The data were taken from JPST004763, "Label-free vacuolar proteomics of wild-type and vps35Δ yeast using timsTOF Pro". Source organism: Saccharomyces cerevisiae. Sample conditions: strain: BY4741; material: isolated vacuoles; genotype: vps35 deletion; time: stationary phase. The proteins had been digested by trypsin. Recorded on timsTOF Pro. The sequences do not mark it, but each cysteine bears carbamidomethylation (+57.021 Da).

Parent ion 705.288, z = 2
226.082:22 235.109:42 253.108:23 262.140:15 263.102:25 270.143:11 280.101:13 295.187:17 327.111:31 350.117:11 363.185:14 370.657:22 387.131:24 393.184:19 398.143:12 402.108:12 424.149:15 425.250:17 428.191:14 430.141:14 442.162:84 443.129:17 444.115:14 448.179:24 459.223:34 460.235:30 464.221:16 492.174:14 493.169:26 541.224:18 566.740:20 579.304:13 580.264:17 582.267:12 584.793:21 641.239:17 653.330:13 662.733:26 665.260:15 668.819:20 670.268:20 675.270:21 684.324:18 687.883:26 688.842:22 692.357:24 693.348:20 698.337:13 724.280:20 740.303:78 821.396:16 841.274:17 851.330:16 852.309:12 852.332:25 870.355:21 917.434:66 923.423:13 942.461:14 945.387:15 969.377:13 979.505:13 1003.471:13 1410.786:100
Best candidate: DYYVECGDNFK, very likely, 90%
Calculated mass: 1408.5605 Da; Share of listed intensity explained: 20%; Backbone bonds with an ion: 4 of 10; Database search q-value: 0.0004; Protein: Uncharacterized protein YPL245W (YPL245W, Q12179); Residues: 325-335; Taxon: Saccharomyces cerevisiae
Labelled peaks: [(370.657, "y6 2+"), (424.149, "b3-H2O"), (442.162, "b3"), (541.224, "b4"), (580.264, "y5"), (670.268, "b5"), (740.303, "y6"), (851.330, "y7-H2O"), (852.309, "y7-NH3")]